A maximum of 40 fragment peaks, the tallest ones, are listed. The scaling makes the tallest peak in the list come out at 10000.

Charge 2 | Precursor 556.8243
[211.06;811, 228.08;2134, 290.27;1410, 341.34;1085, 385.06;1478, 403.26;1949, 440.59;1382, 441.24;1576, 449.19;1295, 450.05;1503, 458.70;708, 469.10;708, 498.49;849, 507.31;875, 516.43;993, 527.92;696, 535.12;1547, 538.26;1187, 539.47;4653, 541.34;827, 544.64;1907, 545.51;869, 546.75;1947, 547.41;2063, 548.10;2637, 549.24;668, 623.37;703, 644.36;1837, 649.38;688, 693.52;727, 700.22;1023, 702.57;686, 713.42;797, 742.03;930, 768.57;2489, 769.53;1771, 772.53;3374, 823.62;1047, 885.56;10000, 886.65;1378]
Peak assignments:
mz,ion
228.08,b2+
290.27,y2+
341.34,b3+
403.26,y3+
507.31,y8++
516.43,y4+
548.10,precursor-H2O++
644.36,y5+
693.52,b6-NH3+
772.53,y6+
823.62,b7+
885.56,y7+
886.65,y7+ M+1
Best match: VQLQQLLDR (confidence 0.99)
Modified residues: none | Theoretical neutral mass: 1111.6350 Da | Matched intensity: 45% | Cleavages seen: 7 of 8 | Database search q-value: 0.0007 | Neutral mass: 1111.634 Da

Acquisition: Species listed for the study: Bathymodiolus thermophilus and Bathymodiolus azoricus. Sample conditions: material: gill tissue. Digestion of the proteins employed trypsin. The fragment scans are low resolution (about ±0.5 m/z).